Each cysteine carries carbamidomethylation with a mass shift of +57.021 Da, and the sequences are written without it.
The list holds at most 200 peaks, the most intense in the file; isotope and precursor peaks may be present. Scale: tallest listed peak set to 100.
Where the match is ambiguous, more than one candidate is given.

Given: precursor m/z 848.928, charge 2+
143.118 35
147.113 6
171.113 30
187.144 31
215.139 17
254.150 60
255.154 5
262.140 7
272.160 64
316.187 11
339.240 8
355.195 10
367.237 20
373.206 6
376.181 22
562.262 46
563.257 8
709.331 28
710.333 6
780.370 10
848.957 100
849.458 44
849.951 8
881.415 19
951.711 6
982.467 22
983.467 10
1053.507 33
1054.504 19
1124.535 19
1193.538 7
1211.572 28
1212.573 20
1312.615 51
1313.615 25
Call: GITITSAATTAFWNDK (confident)
Chemical formula: C76H117N19O25; Matched intensity: 77%; Bond coverage: 14 of 15; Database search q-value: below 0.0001; Neutral mass: 1695.841 Da
Ions assigned: 143.118 = a2, 147.113 = y1, 171.113 = b2, 187.144 = int(IT-28), 215.139 = int(IT), 254.150 = b3-18, 255.154 = b3-18 M+1, 262.140 = y2, 272.160 = b3, 316.187 = int(TIT), 367.237 = b4-18, 373.206 = int(ITSA), 376.181 = y3, 562.262 = y4, 709.331 = y5, 710.333 = y5 M+1, 780.370 = y6, 881.415 = y7, 982.467 = y8, 983.467 = y8 M+1, 1053.507 = y9, 1054.504 = y9 M+1, 1124.535 = y10, 1211.572 = y11, 1212.573 = y11 M+1, 1312.615 = y12, 1313.615 = y12 M+1

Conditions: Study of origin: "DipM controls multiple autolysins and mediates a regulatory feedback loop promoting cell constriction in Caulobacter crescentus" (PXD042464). Sample source (organism): Caulobacter vibrioides. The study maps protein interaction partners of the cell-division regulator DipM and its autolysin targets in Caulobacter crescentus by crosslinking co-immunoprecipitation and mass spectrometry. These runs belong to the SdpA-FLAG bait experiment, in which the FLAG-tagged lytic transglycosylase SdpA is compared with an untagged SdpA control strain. Sample details: strain: NA1000 derivative; material: cells; extract: anti-FLAG co-immunoprecipitation after formaldehyde crosslinking. Digestion was done with trypsin. MS instrument: Q Exactive Plus | fragmentation: HCD.